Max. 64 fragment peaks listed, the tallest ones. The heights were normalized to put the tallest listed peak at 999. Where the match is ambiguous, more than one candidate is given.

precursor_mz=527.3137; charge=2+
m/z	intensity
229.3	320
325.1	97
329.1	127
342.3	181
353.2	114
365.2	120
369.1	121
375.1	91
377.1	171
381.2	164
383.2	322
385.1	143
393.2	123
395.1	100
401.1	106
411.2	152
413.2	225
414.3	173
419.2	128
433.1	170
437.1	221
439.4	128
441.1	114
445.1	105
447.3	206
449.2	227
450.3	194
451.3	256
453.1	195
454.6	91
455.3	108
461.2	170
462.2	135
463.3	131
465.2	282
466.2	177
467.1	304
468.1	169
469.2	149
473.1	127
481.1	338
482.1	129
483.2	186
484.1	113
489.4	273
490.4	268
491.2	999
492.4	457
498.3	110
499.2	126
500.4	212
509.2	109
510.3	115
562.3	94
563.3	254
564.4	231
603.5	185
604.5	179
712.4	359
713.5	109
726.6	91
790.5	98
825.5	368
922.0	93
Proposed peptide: DLVLDGVLPI
Certainty: 85%
Mods: none
Theoretical neutral mass: 1052.6118 Da
Mass error: +1.0 ppm
Backbone bonds with an ion: 3 of 9
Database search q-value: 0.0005
Taxon: Schizosaccharomyces pombe
Residues the ladder does not order: D1-L2, V3-D5, G6-V7, L8-I10
Ions assigned:
  229.3 y2 or b2
  342.3 y3
  498.3 y5
  712.4 b7
  713.5 b7 isotope
  825.5 y8

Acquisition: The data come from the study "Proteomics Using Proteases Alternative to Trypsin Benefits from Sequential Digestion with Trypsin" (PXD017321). Species of origin: Schizosaccharomyces pombe OY26. Sample details: strain: oy26; material: whole cell lysate; extract: in-gel digest with AspN. enzyme=Asp-N. MS instrument: LTQ Orbitrap Elite | fragmentation: CID. Fragment m/z values are accurate only to about 0.5.